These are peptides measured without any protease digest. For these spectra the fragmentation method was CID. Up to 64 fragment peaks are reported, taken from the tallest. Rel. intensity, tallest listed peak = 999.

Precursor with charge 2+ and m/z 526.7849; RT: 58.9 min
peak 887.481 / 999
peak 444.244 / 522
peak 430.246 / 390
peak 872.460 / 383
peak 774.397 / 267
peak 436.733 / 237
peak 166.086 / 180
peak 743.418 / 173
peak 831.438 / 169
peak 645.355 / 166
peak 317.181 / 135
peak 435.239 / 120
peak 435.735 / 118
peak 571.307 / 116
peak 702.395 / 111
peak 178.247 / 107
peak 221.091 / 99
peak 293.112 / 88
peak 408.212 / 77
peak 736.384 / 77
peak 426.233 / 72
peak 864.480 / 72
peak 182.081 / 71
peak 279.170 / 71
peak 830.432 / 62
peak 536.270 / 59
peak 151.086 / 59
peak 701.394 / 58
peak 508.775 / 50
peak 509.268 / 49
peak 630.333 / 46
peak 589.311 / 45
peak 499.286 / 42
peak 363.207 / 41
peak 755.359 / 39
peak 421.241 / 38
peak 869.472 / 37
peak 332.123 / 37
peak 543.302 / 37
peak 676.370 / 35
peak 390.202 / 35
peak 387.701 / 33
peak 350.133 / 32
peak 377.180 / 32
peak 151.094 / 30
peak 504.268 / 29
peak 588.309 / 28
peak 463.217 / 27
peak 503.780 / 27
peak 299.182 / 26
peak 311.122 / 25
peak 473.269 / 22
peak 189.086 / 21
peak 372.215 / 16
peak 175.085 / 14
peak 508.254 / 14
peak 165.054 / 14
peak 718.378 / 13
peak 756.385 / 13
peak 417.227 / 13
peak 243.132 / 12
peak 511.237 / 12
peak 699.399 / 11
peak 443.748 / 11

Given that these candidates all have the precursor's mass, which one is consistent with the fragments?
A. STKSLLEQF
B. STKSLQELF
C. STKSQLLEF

B, peptide STKSLQELF. How many b and y ions match? 8 for A, 13 for B and 9 for C.

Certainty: confident, 99%
Peak identities: 166.086 y(1); 189.086 b(2); 243.132 EL internal; 279.170 y(2); 317.181 b(3); 387.701 b(7)(2+); 390.202 y(3)-H2O; 408.212 y(3); 435.239 b(8)-H2O(2+); 435.735 b(8)-NH3(2+); 444.244 b(8)(2+); 499.286 b(5)-H2O; 536.270 y(4); 645.355 b(6); 718.378 y(6)-H2O; 736.384 y(6); 756.385 b(7)-H2O; 774.397 b(7); 864.480 y(7); 869.472 b(8)-H2O; 887.481 b(8)
Likely interfering peptide: RAAPFSLEY/2 at m/z 527.27, with 182.081 y(1); 299.182 b(3); 311.122 y(2); 511.237 y(4); 543.302 b(5); 630.333 b(6); 743.418 b(7); 755.359 y(6); 872.460 b(8)